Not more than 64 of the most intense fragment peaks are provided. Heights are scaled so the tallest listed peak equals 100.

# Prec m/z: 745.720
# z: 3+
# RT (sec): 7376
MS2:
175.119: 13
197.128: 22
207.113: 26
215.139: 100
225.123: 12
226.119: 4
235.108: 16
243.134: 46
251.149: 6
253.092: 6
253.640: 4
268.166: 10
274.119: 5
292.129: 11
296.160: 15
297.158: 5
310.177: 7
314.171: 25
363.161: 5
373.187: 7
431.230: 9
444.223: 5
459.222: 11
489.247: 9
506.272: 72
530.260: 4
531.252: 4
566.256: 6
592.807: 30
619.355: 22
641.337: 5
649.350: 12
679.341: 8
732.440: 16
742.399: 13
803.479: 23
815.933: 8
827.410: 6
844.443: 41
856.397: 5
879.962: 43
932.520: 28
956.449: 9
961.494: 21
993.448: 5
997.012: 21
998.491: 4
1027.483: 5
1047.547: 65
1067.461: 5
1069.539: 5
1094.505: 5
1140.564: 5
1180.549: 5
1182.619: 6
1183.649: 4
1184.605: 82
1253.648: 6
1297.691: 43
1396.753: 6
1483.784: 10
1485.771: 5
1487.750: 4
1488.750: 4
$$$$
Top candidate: ELAYAGFSVLHDEALLPAYR - almost certain
Modifications: none | Elemental formula: C104H155N25O30 | Calculated mass: 2234.1372 Da | Backbone bonds with an ion: 16 of 19 | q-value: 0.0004 | Protein: Aspartokinase (SPD_0377, A0A0H2ZN74) | Organism: Streptococcus pneumoniae
Peak labels: y1 175.119; internal-AY-CO 207.113; a2 215.139; b2-H2O 225.123; internal-AY 235.108; b2 243.134; internal-LH 251.149; internal-HD 253.092; y4 2+ 253.640; internal-YAG 292.129; b3-H2O 296.160; b3 314.171; b4-H2O 459.222; y4-NH3 489.247; y4 506.272; b5-H2O 530.260; y10 2+ 592.807; y5 619.355; y11 2+ 649.350; y6 732.440; y13 2+ 742.399; y7 803.479; y14 2+ 815.933; y15 2+ 844.443; y16 2+ 879.962; y8 932.520; y17 2+ 961.494; y18 2+ 997.012; y9 1047.547; y10 1184.605; y11 1297.691; y12 1396.753; y13 1483.784

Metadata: The material is from Streptococcus pneumoniae D39. The study examines how the conserved streptococcal S protein (Ess) coordinates cell wall repair and modification in Streptococcus pneumoniae. Proteins interacting with the S protein were identified by GFP-Trap pull-down of a GFP-Ess fusion strain compared with a strain expressing GFP alone as a negative control, followed by LC-MS/MS. The sample: strain: D39; material: cell lysate; medium: C+Y medium; time: exponential phase (OD600 0.2); extract: GFP-Trap pull-down. For digestion, trypsin was used. MS instrument: Orbitrap Exploris 480.